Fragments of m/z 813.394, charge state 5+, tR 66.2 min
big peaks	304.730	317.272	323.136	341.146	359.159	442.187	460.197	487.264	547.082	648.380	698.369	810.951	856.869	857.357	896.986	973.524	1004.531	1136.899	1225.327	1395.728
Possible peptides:
  ETQTPVTAQPKEDEEEEDDVATPKPPVEPEEEKTLK - 60%
  none of these - 40%
Neutral mass: 4061.934 Da
Peak annotations:
973.524 → y8
487.264 → y8^2
1395.728 → y12
698.369 → y12^2
810.951 → y14^2
896.986 → y16^2
359.159 → b3
460.197 → b4
341.146 → b3-H2O
442.187 → b4-H2O

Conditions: The biological source of the sample is Mus musculus. For digestion, trypsin was used. Instrument: Orbitrap Exploris 480; fragmentation: HCD.